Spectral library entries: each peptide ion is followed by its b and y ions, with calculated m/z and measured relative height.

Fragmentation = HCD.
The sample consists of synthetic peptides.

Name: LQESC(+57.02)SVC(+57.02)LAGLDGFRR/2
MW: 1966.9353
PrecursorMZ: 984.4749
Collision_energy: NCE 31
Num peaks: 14
175.12 24 y_1
242.15 14 b_2
371.19 3 b_3
535.31 100 y_4
618.26 2 b_5
675.85 3 y_12 2+
799.38 48 y_14 2+
804.36 3 b_7
820.44 3 y_7
863.90 13 y_15 2+
927.93 6 y_16 2+
1077.47 3 b_9
1148.51 7 b_10
1433.64 10 b_13

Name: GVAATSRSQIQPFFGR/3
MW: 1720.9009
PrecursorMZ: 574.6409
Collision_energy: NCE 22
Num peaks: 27
157.10 17 b_2
228.13 18 b_3
232.14 1 y_2
299.17 8 b_4
312.17 15 y_5 2+
376.20 2 y_6 2+
379.21 1 y_3
400.22 4 b_5
429.73 4 b_9 2+
486.27 8 b_10 2+
487.25 1 b_6
526.28 1 y_4
550.30 22 b_11 2+
598.82 1 b_12 2+
618.34 2 y_10 2+
623.33 65 y_5
661.85 21 y_11 2+
712.38 58 y_12 2+
730.38 1 b_8
747.89 44 y_13 2+
751.39 9 y_6
774.40 9 b_15 2+
783.41 100 y_14 2+
858.44 8 b_9
864.47 4 y_7
971.53 8 b_10
1099.59 3 b_11

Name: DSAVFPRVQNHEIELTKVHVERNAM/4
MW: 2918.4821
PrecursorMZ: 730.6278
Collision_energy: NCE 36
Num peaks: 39
150.06 13 y_1
203.07 39 b_2
274.10 58 b_3
286.14 5 y_7 3+
373.17 32 b_4
428.71 59 y_7 2+
478.24 9 y_8 2+
491.24 20 y_4
520.24 3 b_5
542.29 17 y_9 2+
592.81 12 y_10 2+
602.65 6 y_15 3+
620.28 41 y_5
626.32 27 b_11 2+
649.36 13 y_11 2+
683.35 5 y_17 3+
690.84 34 b_12 2+
713.88 13 y_12 2+
719.35 75 y_6
734.39 5 b_19 3+
747.38 8 b_13 2+
767.41 5 b_20 3+
770.42 30 y_13 2+
800.76 36 y_20 3+
811.90 15 b_14 2+
834.94 18 y_14 2+
849.78 44 y_21 3+
856.41 100 y_7
868.44 8 b_15 2+
882.80 23 y_22 3+
906.48 20 y_23 3+
955.48 48 y_8
1000.52 8 b_9
1083.57 16 y_9
1114.56 15 b_10
1184.62 17 y_10
1251.62 4 b_11
1297.70 5 y_11
1426.75 4 y_12

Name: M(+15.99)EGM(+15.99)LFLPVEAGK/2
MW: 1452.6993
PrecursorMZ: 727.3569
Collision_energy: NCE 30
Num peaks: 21
147.11 5 y_1
204.13 14 y_2
275.17 20 y_3
277.09 25 b_2
334.11 20 b_3
404.21 16 y_4
481.14 21 b_4
503.28 3 y_5
560.81 1 y_10 2+
589.32 1 y_11 2+
594.23 9 b_5
600.34 100 y_6
713.42 40 y_7
741.29 9 b_6
854.38 9 b_7
860.49 47 y_8
973.57 28 y_9
1050.50 1 b_9
1120.61 8 y_10
1177.63 19 y_11
1306.67 2 y_12

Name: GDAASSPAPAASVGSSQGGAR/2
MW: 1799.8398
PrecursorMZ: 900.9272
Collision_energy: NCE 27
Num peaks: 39
173.06 1 b_2
175.12 4 y_1
244.09 18 b_3
246.16 1 y_2
303.18 2 y_3
315.13 14 b_4
360.20 7 y_4
402.16 12 b_5
488.26 3 y_5
489.19 27 b_6
572.79 49 y_13 2+
575.29 7 y_6
586.25 4 b_7
608.31 4 y_14 2+
656.83 71 y_15 2+
662.32 7 y_7
700.35 30 y_16 2+
719.34 34 y_8
743.87 6 y_17 2+
754.34 1 b_9
779.38 3 y_18 2+
814.90 3 y_19 2+
818.41 13 y_9
825.37 4 b_10
896.41 6 b_11
905.44 26 y_10
976.48 16 y_11
983.44 2 b_12
1047.52 5 y_12
1082.51 3 b_13
1139.53 1 b_14
1144.57 92 y_13
1215.61 11 y_14
1226.56 1 b_15
1312.66 100 y_15
1399.69 16 y_16
1441.66 1 b_17
1486.72 9 y_17
1557.76 1 y_18

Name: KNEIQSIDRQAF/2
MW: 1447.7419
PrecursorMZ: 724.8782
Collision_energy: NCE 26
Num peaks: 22
166.09 5 y_1
237.12 4 y_2
243.15 19 b_2
372.19 19 b_3
485.27 20 b_4
521.28 40 y_4
542.79 11 b_9 2+
606.82 24 b_10 2+
613.33 16 b_5
636.31 18 y_5
642.34 100 b_11 2+
660.83 7 y_11 2+
700.36 7 b_6
749.39 14 y_6
813.45 10 b_7
836.43 54 y_7
928.47 21 b_8
964.48 63 y_8
1077.57 32 y_9
1084.57 5 b_9
1206.61 23 y_10
1320.65 38 y_11

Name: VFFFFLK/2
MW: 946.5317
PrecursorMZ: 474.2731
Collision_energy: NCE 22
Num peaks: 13
147.11 2 y_1
247.14 32 b_2
260.20 2 y_2
351.20 2 y_5 2+
394.21 2 b_3
407.27 3 y_3
424.74 4 y_6 2+
541.28 1 b_4
554.33 10 y_4
688.35 1 b_5
701.40 100 y_5
801.43 1 b_6
848.47 35 y_6

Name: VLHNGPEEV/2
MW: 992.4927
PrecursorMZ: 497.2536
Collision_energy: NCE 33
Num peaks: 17
118.09 82 y_1
213.16 3 b_2
247.13 8 y_2
261.15 2 b_5 2+
309.67 11 b_6 2+
350.22 57 b_3
374.19 12 b_7 2+
438.71 7 b_8 2+
464.26 37 b_4
473.22 2 y_4
521.28 62 b_5
530.25 2 y_5
618.34 6 b_6
747.38 100 b_7
781.35 7 y_7
876.42 61 b_8
894.43 7 y_8

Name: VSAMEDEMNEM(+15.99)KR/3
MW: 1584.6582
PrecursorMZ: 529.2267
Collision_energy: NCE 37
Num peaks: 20
175.12 100 y_1
187.11 64 b_2
258.14 11 b_3
303.21 37 y_2
347.17 5 y_5 2+
412.69 11 y_6 2+
450.25 22 y_3
477.21 14 y_7 2+
534.73 36 y_8 2+
579.29 26 y_4
599.25 36 y_9 2+
664.77 52 y_10 2+
693.33 64 y_5
700.29 16 y_11 2+
743.80 19 y_12 2+
824.38 62 y_6
953.42 38 y_7
1068.44 66 y_8
1197.49 42 y_9
1328.53 9 y_10

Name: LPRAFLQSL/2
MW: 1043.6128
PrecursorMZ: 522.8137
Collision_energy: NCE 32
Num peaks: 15
132.10 43 y_1
219.13 70 y_2
293.18 5 b_5 2+
347.19 3 y_3
349.72 3 b_6 2+
367.25 6 b_3
413.75 5 b_7 2+
438.28 3 b_4
457.27 3 b_8 2+
585.35 55 b_5
698.43 77 b_6
826.49 100 b_7
834.48 4 y_7
913.53 20 b_8
931.54 14 y_8